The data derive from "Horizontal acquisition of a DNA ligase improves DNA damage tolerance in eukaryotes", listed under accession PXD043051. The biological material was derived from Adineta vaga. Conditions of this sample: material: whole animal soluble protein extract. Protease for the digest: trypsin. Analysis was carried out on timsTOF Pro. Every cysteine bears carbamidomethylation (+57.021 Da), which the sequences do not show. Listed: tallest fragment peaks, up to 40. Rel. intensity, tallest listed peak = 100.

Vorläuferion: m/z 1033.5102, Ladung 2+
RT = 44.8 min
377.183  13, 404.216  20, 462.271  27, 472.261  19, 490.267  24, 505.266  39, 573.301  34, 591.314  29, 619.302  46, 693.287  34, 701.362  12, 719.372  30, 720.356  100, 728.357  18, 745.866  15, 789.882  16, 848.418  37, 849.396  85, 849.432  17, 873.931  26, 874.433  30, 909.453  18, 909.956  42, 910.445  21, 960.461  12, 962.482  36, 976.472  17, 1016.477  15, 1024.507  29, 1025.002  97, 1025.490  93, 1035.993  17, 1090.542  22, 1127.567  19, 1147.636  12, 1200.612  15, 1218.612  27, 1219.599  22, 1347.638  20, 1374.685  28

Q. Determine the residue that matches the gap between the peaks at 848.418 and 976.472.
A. The observed gap, 128.054, agrees with the residue mass of glutamine (Q), 128.059.

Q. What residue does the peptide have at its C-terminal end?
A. Lysine [K].

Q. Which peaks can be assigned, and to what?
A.
404.216  y3 +QEK
505.266  y4 +T
619.302  y5 +N
720.356  y6 +T
849.396  y7 +E
962.482  y8 +L
1090.542  y9 +Q
1218.612  y10 +Q
1347.638  y11 +E
873.931  y15++
909.453  y16++ +A
377.183  b4
490.267  b5 +L
591.314  b6 +T
719.372  b7 +Q
848.418  b8 +E
976.472  b9 +Q
472.261  b5-H2O
573.301  b6-H2O
701.362  b7-H2O
1200.612  b11-NH3
462.271  a5
1024.507  parent-H2O++
1025.002  parent-NH3++
874.433  y15++ M+1

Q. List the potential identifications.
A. {"TFAGLTQEQQLETNTQEK": "almost certain"}

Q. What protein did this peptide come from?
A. AAA+ ATPase domain-containing protein (XAT740_LOCUS13847, A0A814HN76, Adineta ricciae), residues 4254 to 4271 (other genes whose proteins hold it: 8).

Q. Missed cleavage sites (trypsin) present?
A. No site was missed.